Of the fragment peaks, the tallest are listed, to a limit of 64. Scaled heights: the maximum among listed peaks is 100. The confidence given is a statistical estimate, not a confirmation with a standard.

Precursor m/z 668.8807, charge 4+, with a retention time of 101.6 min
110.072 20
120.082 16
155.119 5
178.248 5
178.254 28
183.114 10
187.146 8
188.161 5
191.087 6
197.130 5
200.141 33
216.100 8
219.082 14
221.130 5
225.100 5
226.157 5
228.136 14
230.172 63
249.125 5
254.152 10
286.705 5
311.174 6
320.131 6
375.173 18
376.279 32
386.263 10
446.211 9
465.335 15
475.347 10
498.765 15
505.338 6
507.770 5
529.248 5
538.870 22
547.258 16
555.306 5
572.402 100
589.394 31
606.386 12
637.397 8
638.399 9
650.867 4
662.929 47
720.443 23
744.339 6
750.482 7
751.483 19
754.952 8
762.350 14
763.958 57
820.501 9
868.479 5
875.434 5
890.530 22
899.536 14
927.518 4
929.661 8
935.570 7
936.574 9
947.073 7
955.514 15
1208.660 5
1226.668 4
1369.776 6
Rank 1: NLM[+15.9949]ATSQIGTLSDFTFK[+229.1629]PVK[+229.1629]
Probability: 99%
Mods: oxidation on M3, a TMT 6/10/11-plex tag on K17 and a TMT 6/10/11-plex tag on K20
Precursor error: +10.3 ppm
Share of listed intensity explained: 74%
Backbone bonds with an ion: 16 of 19
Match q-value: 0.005
Protein match: Putative cell wall binding repeat 2-containing protein (Dhaf_4483, B8FWI6)
Position in protein: 494-513
Protein's organism: Desulfitobacterium hafniense
Assignments: 120.082 immonium F, 191.087 internal M[+15.9949]A-CO, 197.130 internal PV, 200.141 a2, 216.100 internal SQ, 219.082 internal M[+15.9949]A, 221.130 internal FT-CO, 228.136 b2, 230.172 tag ion, 249.125 internal FT, 286.705 y3++, 311.174 b3-CH4SO, 320.131 internal M[+15.9949]AT, 375.173 b3, 376.279 y1, 446.211 b4, 465.335 y4++, 475.347 y2, 505.338 internal FK[+229.1629], 529.248 b5-H2O, 538.870 y5++, 547.258 b5, 572.402 y3, 589.394 y6++, 606.386 internal TFK[+229.1629], 662.929 y7++, 720.443 y8++, 744.339 b7-H2O, 754.952 y9-H2O++, 762.350 b7, 763.958 y9++, 820.501 y10++, 875.434 b8, 890.530 y12-H2O++, 899.536 y12++, 929.661 y4, 947.073 y13-H2O++

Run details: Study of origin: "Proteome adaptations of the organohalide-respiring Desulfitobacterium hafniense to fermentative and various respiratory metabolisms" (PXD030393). The origin of the sample is Desulfitobacterium hafniense DCB-2. The sample: strain: DCB-2; material: cells; extract: OFF-Gel peptide fraction; fraction: 09. The proteins underwent trypsin digestion. Acquisition: HCD on Orbitrap Fusion Lumos.